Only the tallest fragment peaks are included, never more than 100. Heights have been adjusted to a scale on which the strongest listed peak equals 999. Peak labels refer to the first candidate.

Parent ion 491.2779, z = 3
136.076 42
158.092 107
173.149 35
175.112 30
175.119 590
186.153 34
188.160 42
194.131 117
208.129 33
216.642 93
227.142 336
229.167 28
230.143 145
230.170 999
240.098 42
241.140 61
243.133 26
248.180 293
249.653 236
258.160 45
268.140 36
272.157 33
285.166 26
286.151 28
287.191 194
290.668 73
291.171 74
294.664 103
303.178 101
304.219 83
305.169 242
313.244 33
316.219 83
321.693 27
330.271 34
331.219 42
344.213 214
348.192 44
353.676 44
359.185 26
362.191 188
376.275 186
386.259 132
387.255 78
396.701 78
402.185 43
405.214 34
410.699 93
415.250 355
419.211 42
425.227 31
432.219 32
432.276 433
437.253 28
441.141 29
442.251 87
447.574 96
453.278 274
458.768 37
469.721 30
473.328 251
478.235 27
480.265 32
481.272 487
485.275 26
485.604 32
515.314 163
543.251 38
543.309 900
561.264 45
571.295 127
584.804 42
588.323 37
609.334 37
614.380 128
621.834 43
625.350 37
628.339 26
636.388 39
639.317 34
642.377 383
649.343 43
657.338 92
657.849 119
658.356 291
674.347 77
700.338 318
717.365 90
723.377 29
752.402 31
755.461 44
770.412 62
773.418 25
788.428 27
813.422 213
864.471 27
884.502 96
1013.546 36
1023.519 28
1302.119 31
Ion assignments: 158.092 -> y1-NH3 | 175.119 -> y1 | 230.143 -> y3++ | 230.170 -> intact tag | 286.151 -> y4-NH3++ | 287.191 -> b1 | 294.664 -> y4++ | 331.219 -> y2 | 359.185 -> y5++ | 387.255 -> a2 | 415.250 -> b2 | 442.251 -> y3-NH3 | 485.275 -> precursor-H2O+++ | 485.604 -> precursor-NH3+++ | 515.314 -> a3 | 543.251 -> internal EEQR | 543.309 -> b3 | 571.295 -> y4-NH3 | 584.804 -> y9-NH3++ | 588.323 -> y4 | 614.380 -> a4 | 625.350 -> b4-NH3 | 642.377 -> b4 | 700.338 -> y5-NH3 | 717.365 -> y5 | 755.461 -> b5 | 813.422 -> y6-NH3 | 884.502 -> b6 | 1013.546 -> b7
Leading candidate: (tmt)-GQQVIEEQRR 0.99
Mods: a TMT 6/10/11-plex tag on the N-terminus
Calculated mass: 1470.8106 Da
Error: +0.9 ppm
Share of listed intensity explained: 46%
Cleavages seen: 9 of 9
Source protein: Pleckstrin homology-like domain family B member 1 (PHLDB1, Q86UU1)

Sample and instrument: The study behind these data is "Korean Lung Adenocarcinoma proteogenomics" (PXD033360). Sample source (organism): Homo sapiens. The sample: material: lung tissue; clinical group: never-smoker lung adenocarcinoma without EGFR or ALK alteration; extract: tryptic peptides, high-pH reversed-phase fraction, global proteome; fraction: 18. Cleavage enzyme: trypsin. The fragmentation method was HCD, and the measurements were made on Q Exactive.